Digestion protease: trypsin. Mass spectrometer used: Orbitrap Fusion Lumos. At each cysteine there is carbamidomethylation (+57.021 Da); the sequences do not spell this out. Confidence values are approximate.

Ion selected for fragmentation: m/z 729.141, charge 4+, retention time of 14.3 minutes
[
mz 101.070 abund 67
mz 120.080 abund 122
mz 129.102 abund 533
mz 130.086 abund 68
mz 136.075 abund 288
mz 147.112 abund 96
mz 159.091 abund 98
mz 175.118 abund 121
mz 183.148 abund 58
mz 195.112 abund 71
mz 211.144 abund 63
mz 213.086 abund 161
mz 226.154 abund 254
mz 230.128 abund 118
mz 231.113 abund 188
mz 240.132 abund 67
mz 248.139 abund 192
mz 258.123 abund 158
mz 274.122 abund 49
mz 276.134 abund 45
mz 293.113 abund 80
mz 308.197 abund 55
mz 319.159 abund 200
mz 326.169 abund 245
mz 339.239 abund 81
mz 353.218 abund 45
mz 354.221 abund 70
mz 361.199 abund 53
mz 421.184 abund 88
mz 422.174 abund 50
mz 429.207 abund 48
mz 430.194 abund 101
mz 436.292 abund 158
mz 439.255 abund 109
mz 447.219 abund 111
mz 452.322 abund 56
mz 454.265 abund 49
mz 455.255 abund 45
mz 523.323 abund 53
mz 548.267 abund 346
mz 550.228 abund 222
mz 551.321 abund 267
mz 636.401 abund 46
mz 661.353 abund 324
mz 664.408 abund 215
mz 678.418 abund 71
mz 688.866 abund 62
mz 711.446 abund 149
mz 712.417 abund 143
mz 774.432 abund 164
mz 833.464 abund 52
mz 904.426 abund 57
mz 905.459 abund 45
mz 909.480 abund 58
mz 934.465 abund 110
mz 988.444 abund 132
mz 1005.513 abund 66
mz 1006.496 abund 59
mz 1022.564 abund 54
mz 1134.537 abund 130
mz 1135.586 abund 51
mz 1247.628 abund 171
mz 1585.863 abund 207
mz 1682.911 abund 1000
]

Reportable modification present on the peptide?
None to report.

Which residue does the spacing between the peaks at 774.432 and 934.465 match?
The match is cysteine (C) with carbamidomethylation: gap 160.033, residue mass 160.031.

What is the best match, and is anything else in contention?
- QFYEPKPDLLPPLKLEACILTQGDK	firm, 99%

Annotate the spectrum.
* 1682.911 = y15
* 129.102 = y1-H2O
* 548.267 = y5
* 661.353 = y6
* 136.075 = immonium Y
* 551.321 = int PKPDL
* 226.154 = int PK
* 326.169 = int PDL
* 550.228 = b4-H2O
* 1585.863 = y14
* 319.159 = y3
* 248.139 = a2
* 1247.628 = y11
* 774.432 = y7
* 213.086 = int PD
* 436.292 = int PPLK
* 258.123 = b2-H2O
* 988.444 = b8-NH3
* 1134.537 = y10
* 120.080 = immonium F
* 447.219 = y4
* 934.465 = y8
* 439.255 = int PDLL
* 430.194 = y4-NH3
* 147.112 = y1
* 421.184 = b3-H2O
* 339.239 = int PLK
* 293.113 = int YE
* 195.112 = int PP
* 678.418 = int PPLKLE
* 130.086 = y1-NH3
* 101.070 = a1
* 1005.513 = y9
* 211.144 = int LP
* 183.148 = int LP-CO
* 452.322 = int PLKL
* 308.197 = int LPP
* 422.174 = b3-NH3
* 454.265 = int KPDL
* 274.122 = int CI
* 429.207 = y4-H2O
* 276.134 = b2